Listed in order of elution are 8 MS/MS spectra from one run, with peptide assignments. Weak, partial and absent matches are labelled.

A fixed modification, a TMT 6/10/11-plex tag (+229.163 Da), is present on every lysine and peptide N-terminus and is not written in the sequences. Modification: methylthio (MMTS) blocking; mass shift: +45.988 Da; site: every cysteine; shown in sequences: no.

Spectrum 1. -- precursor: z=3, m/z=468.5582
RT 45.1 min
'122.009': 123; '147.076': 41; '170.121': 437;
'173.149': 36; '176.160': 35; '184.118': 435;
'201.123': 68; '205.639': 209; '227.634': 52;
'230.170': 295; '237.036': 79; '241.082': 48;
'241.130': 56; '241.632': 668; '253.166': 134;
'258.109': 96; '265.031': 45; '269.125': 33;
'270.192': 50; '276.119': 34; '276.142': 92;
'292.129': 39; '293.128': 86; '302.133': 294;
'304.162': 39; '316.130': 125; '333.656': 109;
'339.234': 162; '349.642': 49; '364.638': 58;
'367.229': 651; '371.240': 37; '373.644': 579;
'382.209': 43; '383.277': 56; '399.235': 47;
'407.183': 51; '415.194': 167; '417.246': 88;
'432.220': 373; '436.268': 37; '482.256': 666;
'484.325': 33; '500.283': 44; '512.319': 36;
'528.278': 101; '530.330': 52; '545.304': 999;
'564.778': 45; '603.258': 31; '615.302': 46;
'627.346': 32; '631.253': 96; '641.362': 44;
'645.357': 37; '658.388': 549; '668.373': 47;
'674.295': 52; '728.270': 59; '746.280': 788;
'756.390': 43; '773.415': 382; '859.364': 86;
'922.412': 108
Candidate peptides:
1) HDCDLLREQ - 99%
What each peak is: 147.08 (y1), 184.12 (b1^2), 230.17 (whole tag), 237.04 (int. DC-CO), 241.63 (b2^2), 258.11 (y2-H2O), 265.03 (int. DC), 270.19 (int. LR), 276.12 (y2), 316.13 (b3^2), 339.23 (a1), 364.64 (b4-H2O^2), 367.23 (b1), 373.64 (b4^2), 383.28 (int. LLR), 399.24 (int. LRE), 415.19 (y3-NH3), 432.22 (y3), 482.26 (b2), 512.32 (int. LLRE), 528.28 (y4-NH3), 545.30 (y4), 564.78 (b7^2), 603.26 (a3), 631.25 (b3), 641.36 (y5-NH3), 658.39 (y5), 728.27 (b4-H2O), 746.28 (b4), 756.39 (y6-NH3), 773.42 (y6), 859.36 (b5), 922.41 (y7)

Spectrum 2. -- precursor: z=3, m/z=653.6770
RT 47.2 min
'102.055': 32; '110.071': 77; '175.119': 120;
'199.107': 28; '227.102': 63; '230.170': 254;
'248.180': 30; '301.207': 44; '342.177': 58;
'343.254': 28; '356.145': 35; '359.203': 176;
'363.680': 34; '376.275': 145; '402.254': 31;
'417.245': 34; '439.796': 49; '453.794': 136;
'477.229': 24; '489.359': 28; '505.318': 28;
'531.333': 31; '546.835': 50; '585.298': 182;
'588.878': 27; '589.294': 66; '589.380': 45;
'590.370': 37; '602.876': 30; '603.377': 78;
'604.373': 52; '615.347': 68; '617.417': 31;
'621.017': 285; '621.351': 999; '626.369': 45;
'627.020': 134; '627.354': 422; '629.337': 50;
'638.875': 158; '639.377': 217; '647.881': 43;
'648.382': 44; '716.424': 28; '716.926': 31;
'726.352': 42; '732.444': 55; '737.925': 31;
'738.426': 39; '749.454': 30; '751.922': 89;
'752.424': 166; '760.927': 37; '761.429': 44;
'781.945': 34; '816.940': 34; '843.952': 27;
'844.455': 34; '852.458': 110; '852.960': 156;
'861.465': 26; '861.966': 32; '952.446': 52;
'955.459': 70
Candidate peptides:
1) ATFKPGFS(ph)PQPSR via the M+1 peak - 35%
2) something else - 65%
What each peak is: 175.12 (y1), 230.17 (whole tag), 301.21 (b1), 342.18 (y3-NH3), 359.20 (y3), 402.25 (b2), 453.79 (b4^2), 638.88 (b8-H3PO4^2), 639.38 (b8-H3PO4^2 M+1)

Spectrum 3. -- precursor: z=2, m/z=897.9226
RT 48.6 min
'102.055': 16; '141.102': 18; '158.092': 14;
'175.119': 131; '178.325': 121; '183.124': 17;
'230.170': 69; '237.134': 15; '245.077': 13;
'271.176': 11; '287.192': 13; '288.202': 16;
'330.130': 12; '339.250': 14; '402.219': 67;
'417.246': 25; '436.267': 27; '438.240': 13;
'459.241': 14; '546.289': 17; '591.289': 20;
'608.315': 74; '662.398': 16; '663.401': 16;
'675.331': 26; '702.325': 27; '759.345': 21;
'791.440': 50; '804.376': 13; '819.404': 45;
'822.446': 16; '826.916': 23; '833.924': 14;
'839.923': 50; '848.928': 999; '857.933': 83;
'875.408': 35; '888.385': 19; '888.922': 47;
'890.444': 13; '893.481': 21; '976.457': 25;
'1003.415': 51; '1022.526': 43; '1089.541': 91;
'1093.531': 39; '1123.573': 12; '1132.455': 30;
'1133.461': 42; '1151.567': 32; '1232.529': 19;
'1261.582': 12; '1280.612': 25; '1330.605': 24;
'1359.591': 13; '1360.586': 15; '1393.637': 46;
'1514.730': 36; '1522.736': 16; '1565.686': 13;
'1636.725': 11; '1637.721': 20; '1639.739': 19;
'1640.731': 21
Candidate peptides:
1) GDGGGEGEDEVQFLR via the M+1 peak - 85%
2) something else - 15%
What each peak is: 102.06 (Imm-E), 158.09 (y1-NH3), 175.12 (y1), 230.17 (whole tag), 271.18 (y2-NH3), 287.19 (b1), 288.20 (y2), 402.22 (b2), 459.24 (b3), 662.40 (y5), 663.40 (y5 M+1), 702.33 (b6), 759.35 (b7), 791.44 (y6), 888.39 (b8), 888.92 (precursor-NH3^2), 1003.42 (b9), 1132.46 (b10), 1133.46 (b10 M+1), 1359.59 (b12), 1360.59 (b12 M+1)

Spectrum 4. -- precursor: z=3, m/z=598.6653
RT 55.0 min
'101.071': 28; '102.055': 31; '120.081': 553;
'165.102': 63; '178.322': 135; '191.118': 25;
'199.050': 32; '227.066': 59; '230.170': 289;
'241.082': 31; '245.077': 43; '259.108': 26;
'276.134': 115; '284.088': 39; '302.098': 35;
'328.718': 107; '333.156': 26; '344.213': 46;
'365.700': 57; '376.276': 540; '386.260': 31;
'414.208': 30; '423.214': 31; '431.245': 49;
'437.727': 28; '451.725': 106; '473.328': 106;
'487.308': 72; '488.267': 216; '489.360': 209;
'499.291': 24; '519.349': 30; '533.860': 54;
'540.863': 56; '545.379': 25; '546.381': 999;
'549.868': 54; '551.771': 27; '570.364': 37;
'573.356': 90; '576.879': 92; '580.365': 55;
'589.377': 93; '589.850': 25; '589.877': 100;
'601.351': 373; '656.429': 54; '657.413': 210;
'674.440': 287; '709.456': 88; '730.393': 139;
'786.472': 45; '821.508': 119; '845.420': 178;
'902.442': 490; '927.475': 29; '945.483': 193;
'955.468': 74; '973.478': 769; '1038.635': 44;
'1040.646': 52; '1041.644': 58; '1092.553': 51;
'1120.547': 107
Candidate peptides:
1) NSGIEN(deam)GAFQGLK - 99%
What each peak is: 101.07 (Imm-Q), 102.06 (Imm-E), 120.08 (Imm-F), 227.07 (int. EN(deam)-H2O), 230.17 (whole tag), 245.08 (int. EN(deam)), 276.13 (int. FQ), 284.09 (int. EN(deam)G-H2O), 302.10 (int. EN(deam)G), 333.16 (int. FQG), 344.21 (b1), 376.28 (y1), 431.25 (b2), 488.27 (b3), 489.36 (y2), 546.38 (y3), 573.36 (a4), 601.35 (b4), 656.43 (y4-H2O), 657.41 (y4-NH3), 674.44 (y4), 730.39 (b5), 821.51 (y5), 845.42 (b6), 902.44 (b7), 945.48 (a8), 955.47 (b8-H2O), 973.48 (b8), 1092.55 (a9), 1120.55 (b9)

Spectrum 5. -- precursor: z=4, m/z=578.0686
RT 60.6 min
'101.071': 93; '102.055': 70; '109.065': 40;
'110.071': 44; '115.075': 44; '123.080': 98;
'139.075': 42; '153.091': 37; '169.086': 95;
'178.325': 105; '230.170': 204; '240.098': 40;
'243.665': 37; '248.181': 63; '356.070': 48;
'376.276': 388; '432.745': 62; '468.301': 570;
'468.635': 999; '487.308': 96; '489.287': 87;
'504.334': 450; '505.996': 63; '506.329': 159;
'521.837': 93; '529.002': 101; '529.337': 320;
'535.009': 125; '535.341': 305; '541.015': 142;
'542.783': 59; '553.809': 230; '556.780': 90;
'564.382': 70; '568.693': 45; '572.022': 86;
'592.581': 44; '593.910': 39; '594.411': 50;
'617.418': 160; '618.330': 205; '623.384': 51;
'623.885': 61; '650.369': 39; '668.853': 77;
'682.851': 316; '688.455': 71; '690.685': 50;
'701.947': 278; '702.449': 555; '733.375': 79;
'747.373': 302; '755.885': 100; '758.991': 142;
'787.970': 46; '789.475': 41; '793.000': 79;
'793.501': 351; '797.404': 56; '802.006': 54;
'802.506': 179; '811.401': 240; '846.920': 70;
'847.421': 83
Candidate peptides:
1) CKQLEEEQ(deam)QALQK - 90%
2) CKQLEEEQQ(deam)ALQK - 5%
Too few site-determining ions to place the modification firmly.
What each peak is for the first candidate: 101.07 (Imm-Q), 102.06 (Imm-E), 230.17 (whole tag), 376.28 (y1), 432.75 (b3^2), 487.31 (y2-NH3), 489.29 (b4^2), 504.33 (y2), 553.81 (b5^2), 617.42 (y3), 618.33 (b6^2), 682.85 (b7^2), 688.46 (y4), 747.37 (b8^2), 811.40 (b9^2), 846.92 (b10^2), 847.42 (b10^2 M+1)

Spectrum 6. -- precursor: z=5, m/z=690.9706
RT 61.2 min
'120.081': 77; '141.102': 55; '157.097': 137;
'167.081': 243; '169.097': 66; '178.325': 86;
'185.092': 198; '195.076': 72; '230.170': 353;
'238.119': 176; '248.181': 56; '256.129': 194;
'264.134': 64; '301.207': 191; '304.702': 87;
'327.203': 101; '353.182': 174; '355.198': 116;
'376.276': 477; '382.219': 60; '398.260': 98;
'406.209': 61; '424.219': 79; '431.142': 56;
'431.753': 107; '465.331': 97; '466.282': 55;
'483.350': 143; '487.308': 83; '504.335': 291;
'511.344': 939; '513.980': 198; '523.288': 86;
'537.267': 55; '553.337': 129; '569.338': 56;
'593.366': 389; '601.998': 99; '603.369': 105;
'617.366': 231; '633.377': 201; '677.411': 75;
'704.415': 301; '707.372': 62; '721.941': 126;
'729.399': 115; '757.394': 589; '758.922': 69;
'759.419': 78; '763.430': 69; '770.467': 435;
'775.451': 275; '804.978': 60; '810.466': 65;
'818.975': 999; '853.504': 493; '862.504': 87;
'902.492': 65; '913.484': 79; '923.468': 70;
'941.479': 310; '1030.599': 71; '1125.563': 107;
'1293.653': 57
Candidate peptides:
1) APIPCPSPSPAPSAVPS(ph)PPKNVAAEQK - 99%
What each peak is: 141.10 (int. PA-CO), 157.10 (int. PS-CO), 167.08 (int. PS-H2O), 169.10 (int. PA), 185.09 (int. PS), 230.17 (whole tag), 238.12 (int. SPA-H2O), 256.13 (int. SPA), 301.21 (b1), 353.18 (int. PSPA), 355.20 (int. PSAV), 376.28 (y1), 398.26 (b2), 424.22 (int. PAPSA), 431.14 (int. PCPS), 483.35 (a3), 487.31 (y2-NH3), 504.34 (y2), 511.34 (b3), 513.98 (y10^3), 523.29 (int. PAPSAV), 537.27 (int. PSPSPA), 602.00 (y12^3), 633.38 (y3), 704.42 (y4), 721.94 (y9^2), 729.40 (a5), 757.39 (b5), 770.47 (y10^2), 775.45 (y5), 804.98 (y11-H3PO4^2), 853.50 (y12-H3PO4^2), 902.49 (y12^2), 913.48 (a7), 923.47 (b7-H2O), 941.48 (b7), 1030.60 (y16-H3PO4^2), 1125.56 (b9), 1293.65 (b11)

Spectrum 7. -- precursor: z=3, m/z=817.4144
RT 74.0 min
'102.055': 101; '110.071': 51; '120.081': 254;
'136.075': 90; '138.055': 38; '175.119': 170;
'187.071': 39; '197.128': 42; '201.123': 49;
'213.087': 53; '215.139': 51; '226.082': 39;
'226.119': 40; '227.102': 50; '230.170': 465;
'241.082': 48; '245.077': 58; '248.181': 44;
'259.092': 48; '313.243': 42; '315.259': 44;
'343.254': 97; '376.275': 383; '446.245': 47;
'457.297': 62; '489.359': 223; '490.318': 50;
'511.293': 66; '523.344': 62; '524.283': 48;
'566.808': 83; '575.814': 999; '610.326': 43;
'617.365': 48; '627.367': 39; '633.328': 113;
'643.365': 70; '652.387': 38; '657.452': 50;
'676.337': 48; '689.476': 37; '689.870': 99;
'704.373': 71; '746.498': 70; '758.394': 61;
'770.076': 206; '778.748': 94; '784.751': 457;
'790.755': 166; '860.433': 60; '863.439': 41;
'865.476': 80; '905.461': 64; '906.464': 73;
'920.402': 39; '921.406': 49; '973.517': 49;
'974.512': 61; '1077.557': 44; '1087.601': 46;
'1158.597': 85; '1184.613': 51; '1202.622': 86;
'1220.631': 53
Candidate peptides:
1) INT(ph)SAFELN(deam)EREIVSYVR - 90%
What each peak is: 102.06 (Imm-E), 120.08 (Imm-F), 136.08 (Imm-Y), 175.12 (y1), 230.17 (whole tag), 245.08 (int. N(deam)E), 315.26 (a1), 343.25 (b1), 457.30 (b2), 511.29 (y8^2), 524.28 (y4), 566.81 (y9-H2O^2), 575.81 (y9^2), 627.37 (b4-H3PO4), 633.33 (y10^2), 689.87 (y11^2), 784.75 (precursor-H3PO4^3), 863.44 (y14^2), 865.48 (y7), 974.51 (b7-H3PO4), 1087.60 (b8-H3PO4), 1202.62 (b9-H3PO4)

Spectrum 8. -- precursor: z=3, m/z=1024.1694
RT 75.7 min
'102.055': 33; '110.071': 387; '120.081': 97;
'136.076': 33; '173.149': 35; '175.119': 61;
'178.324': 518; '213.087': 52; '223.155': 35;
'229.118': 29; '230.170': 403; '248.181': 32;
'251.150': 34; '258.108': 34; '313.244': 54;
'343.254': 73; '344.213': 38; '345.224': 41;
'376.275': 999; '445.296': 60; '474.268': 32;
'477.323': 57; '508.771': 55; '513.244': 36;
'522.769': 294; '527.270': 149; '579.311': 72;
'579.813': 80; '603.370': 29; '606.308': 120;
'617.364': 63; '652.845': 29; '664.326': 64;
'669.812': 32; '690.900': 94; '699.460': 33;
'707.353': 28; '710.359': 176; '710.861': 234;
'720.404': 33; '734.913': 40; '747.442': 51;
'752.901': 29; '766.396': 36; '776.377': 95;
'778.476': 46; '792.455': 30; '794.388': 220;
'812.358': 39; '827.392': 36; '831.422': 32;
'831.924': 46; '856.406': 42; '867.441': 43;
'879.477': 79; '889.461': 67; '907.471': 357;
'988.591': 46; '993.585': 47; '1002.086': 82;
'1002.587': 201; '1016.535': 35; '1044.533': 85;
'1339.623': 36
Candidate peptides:
1) NFDTSLHIFN(deam)LEAPDIGEYHCK via the M+2 peak - 90%
What each peak is: 102.06 (Imm-E), 110.07 (Imm-H), 120.08 (Imm-F), 136.08 (Imm-Y), 213.09 (int. PD), 223.16 (int. LH-CO), 229.12 (int. N(deam)L), 230.17 (whole tag), 251.15 (int. LH), 344.21 (b1), 376.28 (y1), 513.24 (int. HIFN(deam)), 522.77 (b7^2), 579.31 (b8^2), 579.81 (b8^2 M+1), 606.31 (b3), 652.85 (b9^2), 707.35 (b4), 710.36 (b10^2), 710.86 (b10^2 M+1), 766.40 (a5), 776.38 (b5-H2O), 794.39 (b5), 831.42 (b12^2), 831.92 (b12^2 M+1), 879.48 (a6), 889.46 (b6-H2O), 907.47 (b6), 1016.54 (a7), 1044.53 (b7)

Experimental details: The sample was obtained from Mus musculus. The sample: strain: C57BL/6J; material: quadriceps muscle; extract: TiO2 phosphopeptide enrichment (acetyl-lysine flow-through); sex: male; mixed groups: young, aged, aged + Corylin, pooled reference. The protein sample was treated with trypsin for digestion. MS/MS acquired on Orbitrap Fusion Lumos.